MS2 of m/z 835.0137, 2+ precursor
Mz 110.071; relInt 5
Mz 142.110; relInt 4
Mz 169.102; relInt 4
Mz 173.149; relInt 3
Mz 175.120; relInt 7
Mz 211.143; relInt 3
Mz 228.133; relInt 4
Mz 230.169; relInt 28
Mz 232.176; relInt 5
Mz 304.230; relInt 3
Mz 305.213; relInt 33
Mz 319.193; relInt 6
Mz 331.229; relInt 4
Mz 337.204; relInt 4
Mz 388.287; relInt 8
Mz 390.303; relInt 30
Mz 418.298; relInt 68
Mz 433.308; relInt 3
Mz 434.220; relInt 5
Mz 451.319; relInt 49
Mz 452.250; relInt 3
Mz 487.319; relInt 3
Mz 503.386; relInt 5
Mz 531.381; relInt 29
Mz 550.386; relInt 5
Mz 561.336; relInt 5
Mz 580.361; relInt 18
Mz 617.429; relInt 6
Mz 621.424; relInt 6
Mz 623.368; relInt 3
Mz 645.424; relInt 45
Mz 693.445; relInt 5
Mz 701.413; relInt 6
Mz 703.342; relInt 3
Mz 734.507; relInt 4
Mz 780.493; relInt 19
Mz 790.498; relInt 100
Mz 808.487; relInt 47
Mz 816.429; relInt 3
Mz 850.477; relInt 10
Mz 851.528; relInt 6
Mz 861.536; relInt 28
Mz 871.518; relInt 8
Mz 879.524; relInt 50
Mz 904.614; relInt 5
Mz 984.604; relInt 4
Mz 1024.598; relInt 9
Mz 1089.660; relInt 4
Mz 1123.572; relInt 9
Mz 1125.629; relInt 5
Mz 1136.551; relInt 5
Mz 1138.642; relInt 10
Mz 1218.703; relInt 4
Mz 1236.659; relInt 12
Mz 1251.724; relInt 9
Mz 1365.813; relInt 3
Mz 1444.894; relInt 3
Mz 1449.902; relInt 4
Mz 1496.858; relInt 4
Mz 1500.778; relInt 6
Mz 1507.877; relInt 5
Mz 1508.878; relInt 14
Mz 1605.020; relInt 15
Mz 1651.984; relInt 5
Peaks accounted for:
451.32  y1
580.36  y2
693.45  y3
790.50  y4
861.54  y5
1024.60  y6
1138.64  y7
1251.72  y8
418.30  b1
531.38  b2
645.42  b3
808.49  b4
879.52  b5
1089.66  b7
1218.70  b8
433.31  y1-H2O
390.30  a1
503.39  a2
617.43  a3
780.49  a4
851.53  a5
211.14  internal-PL
228.13  internal-LN
305.21  intact tag
Peptide call: [TMTpro]-LLNYAPLEK[TMTpro] - 0.99
Mods: a TMTpro tag on the N-terminus and a TMTpro tag on K9; Elemental formula: C66[13C]14H131N13[15N]4O20; Calculated monoisotopic mass: 1668.0107 Da; Cleavages seen: 8 of 8; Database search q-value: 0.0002; Source protein: DNA-directed RNA polymerases I, II, and III subunit RPABC5 (Polr2l, P62876); Residues: 59-67; Measured neutral mass: 1668.013 Da; Stretches of unproven order: none

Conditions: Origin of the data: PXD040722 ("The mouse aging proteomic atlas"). In terms of species, the sample is from Mus musculus. Sample conditions: strain: C57BL/6J; genotype: wild type; mixed in run: ages 6, 15, 24 and 30 months. The enzyme used for digestion was trypsin. Instrument for these spectra: Orbitrap Fusion Lumos.